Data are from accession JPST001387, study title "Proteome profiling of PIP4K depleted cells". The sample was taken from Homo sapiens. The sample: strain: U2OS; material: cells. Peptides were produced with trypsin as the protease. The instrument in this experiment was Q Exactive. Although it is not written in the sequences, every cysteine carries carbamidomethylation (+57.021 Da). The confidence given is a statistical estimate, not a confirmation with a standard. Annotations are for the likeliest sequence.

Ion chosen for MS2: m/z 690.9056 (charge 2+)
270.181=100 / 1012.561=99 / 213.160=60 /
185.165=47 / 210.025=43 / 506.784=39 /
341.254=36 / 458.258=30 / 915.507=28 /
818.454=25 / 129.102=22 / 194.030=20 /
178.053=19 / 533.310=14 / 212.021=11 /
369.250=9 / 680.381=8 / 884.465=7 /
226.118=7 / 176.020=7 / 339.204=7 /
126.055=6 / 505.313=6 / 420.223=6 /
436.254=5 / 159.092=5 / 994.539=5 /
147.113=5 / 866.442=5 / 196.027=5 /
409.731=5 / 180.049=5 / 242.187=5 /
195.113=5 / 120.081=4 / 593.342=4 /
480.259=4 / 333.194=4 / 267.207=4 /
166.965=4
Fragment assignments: 147.113 [y1 +K] | 333.194 [y2 +W] | 480.259 [y3 +F] | 593.342 [y4 +I] | 818.454 [y6 +PQ] | 409.731 [y6²⁺] | 915.507 [y7 +P] | 458.258 [y7²⁺] | 1012.561 [y8 +P] | 506.784 [y8²⁺] | 213.160 [b2 +VL] | 270.181 [b3 +G] | 369.250 [b4 +V] | 129.102 [y1-H2O] | 185.165 [a2] | 242.187 [a3] | 341.254 [a4] | 195.113 [internal PP] | 226.118 [internal PQ] | 339.204 [internal PQI] | 420.223 [internal PPPQ] | 436.254 [internal PPQI] | 533.310 [internal PPPQI] | 680.381 [internal PPPQIF] | 120.081 [imm. F] | 159.092 [imm. W]
Ranking: {"VLGVPPPQIFWK": "99%"}
Modifications: none
Formula: C70H105N15O14
Theoretical neutral mass: 1379.7965 Da
Precursor mass error: +0.1 ppm
Share of listed intensity explained: 80%
Bond coverage: 9 of 11
Protein's organism: Homo sapiens
Order not shown by the fragments: V1-L2, P7-Q8